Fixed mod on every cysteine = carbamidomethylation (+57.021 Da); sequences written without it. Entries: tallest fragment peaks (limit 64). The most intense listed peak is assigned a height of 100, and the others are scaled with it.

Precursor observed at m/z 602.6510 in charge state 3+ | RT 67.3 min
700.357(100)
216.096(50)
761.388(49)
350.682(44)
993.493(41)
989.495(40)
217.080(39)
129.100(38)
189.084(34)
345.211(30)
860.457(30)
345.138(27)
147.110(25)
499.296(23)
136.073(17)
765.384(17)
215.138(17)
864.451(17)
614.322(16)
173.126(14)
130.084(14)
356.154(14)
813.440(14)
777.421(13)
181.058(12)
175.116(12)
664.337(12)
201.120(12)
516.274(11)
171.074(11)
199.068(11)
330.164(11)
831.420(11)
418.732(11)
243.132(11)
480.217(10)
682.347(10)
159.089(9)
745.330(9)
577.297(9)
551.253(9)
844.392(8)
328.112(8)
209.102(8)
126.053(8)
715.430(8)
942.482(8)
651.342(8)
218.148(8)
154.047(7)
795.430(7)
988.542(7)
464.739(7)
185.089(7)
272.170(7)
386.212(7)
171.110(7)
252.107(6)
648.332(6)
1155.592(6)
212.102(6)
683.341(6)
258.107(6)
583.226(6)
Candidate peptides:
#1 SELLAHNVELPSGNPTK (99%)
Mods: none
Elemental formula: C78H128N22O27
Calculated monoisotopic mass: 1804.9319 Da
Mass error: -0.4 ppm
Intensity explained: 53%
Cleavages seen: 11 of 16
Organism: Sparus aurata
Interpreted peaks: [(700.357, "y7"), (350.682, "y7 2+"), (993.493, "b9"), (217.080, "b2"), (129.100, "y1-H2O"), (189.084, "a2"), (345.211, "y3"), (147.110, "y1"), (765.384, "b7"), (215.138, "int(EL-CO)"), (864.451, "b8"), (130.084, "y1-NH3"), (356.154, "int(PSGN)"), (813.440, "y8"), (516.274, "y5"), (199.068, "b2-H2O"), (330.164, "b3"), (243.132, "int(EL)"), (480.217, "int(HNVE)"), (682.347, "y13 2+"), (209.102, "int(AH)"), (942.482, "y9"), (651.342, "b6"), (795.430, "y15 2+"), (185.089, "int(PS)"), (252.107, "int(HN)"), (1155.592, "y11"), (212.102, "int(NP)")]

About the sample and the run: The sample comes from Sparus aurata. The sample: material: skin mucus; treatment: hypoxia. The protease here was trypsin. Which instrument? Q Exactive.